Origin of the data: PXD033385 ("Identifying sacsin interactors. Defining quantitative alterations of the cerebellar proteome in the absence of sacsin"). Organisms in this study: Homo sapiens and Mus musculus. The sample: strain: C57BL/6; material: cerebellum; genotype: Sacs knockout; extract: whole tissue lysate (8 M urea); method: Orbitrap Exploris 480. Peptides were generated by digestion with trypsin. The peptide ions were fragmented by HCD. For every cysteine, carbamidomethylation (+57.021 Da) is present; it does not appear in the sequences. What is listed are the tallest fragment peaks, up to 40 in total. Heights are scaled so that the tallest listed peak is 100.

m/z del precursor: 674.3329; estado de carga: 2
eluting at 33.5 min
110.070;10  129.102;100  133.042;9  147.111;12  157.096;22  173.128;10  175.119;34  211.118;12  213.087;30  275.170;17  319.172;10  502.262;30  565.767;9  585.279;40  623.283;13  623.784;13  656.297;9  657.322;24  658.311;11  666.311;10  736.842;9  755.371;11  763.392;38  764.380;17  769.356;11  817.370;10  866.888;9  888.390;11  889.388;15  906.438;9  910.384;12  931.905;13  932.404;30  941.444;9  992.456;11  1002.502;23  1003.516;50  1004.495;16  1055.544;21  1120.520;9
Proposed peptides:
  ARQGGDLGWMTR, 99%
Chemical formula: C56H90N20O17S
Theoretical neutral mass: 1346.6514 Da
Share of listed intensity explained: 22%
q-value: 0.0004
Observed mass: 1346.651 Da
Identified fragments:
| m/z | ion |
|---|---|
| 175.119 | y(1) |
| 211.118 | b(2)-NH3 |
| 585.279 | b(6) |
| 755.371 | b(8) |
| 763.392 | y(6) |
| 941.444 | b(9) |
| 992.456 | y(9) |
| 1120.520 | y(10) |